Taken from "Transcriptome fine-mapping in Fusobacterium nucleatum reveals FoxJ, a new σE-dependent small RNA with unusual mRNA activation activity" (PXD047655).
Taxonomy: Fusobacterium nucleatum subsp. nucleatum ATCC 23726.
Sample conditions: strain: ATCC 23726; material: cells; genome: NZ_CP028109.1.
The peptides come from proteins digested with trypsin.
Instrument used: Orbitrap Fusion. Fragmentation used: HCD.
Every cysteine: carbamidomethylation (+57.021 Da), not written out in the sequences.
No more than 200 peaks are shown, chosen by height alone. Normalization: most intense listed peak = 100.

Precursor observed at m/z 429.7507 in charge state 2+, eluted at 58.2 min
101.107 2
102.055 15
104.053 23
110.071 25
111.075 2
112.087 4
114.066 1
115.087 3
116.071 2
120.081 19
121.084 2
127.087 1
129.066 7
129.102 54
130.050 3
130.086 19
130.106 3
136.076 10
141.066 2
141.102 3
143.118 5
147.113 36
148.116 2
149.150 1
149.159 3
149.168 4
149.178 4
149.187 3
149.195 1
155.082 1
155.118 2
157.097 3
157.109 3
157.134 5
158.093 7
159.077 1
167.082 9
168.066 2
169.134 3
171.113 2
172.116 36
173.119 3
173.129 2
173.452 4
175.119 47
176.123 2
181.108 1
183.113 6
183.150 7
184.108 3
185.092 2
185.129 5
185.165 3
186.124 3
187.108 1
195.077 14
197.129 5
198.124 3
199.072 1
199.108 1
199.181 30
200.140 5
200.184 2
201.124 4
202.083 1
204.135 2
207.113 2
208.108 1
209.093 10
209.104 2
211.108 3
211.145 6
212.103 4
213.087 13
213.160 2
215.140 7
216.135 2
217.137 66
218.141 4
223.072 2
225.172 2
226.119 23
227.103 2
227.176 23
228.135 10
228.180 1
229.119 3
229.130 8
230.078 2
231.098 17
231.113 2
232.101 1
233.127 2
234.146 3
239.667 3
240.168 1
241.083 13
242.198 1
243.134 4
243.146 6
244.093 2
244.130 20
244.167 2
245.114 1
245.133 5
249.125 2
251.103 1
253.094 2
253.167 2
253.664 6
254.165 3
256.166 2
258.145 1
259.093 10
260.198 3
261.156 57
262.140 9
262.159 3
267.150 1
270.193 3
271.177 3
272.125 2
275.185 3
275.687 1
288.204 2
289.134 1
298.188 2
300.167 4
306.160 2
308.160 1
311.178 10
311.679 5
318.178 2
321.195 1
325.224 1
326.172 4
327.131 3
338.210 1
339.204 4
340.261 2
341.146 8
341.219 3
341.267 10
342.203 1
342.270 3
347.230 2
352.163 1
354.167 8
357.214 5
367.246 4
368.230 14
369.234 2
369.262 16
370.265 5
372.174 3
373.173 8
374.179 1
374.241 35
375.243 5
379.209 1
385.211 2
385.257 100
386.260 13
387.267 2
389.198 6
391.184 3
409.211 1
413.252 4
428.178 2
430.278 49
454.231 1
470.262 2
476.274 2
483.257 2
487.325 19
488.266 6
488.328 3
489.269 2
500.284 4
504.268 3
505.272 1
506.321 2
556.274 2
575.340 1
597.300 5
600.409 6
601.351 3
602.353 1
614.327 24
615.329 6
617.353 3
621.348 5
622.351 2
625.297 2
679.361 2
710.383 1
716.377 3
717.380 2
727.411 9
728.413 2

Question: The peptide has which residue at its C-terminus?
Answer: Lysine, symbol K.

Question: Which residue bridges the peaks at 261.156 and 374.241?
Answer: Observed difference: 113.085. Matching residue: leucine or isoleucine (L/I). Residue mass: 113.084.

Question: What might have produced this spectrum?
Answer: EELLLNK (confident, 98%)

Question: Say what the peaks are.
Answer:
- y1, 147.113
- y2, 261.156
- y3, 374.241
- y4, 487.325
- y4++, 244.167
- y5, 600.409
- b2, 259.093
- b3, 372.174
- y1-H2O, 129.102
- y1-NH3, 130.086
- y2-H2O, 243.146
- y2-NH3, 244.130
- y3-NH3, 357.214
- b2-H2O, 241.083
- b3-H2O, 354.167
- a1, 102.055
- a2, 231.098
- internal LLL, 340.261
- internal LLN, 341.219
- immonium K, 101.107
- y1-H2O iso1, 130.106
- y1 iso1, 148.116
- a2 iso1, 232.101
- y2 iso1, 262.159
- y3 iso1, 375.243
- y4 iso1, 488.328
Apparently also in the isolation window: MINDPLR, 2+, precursor 429.73. Ions: y1 175.119, b2 245.133, y2 288.204, y3 385.257, y4 500.284, y5 614.327, y6 727.411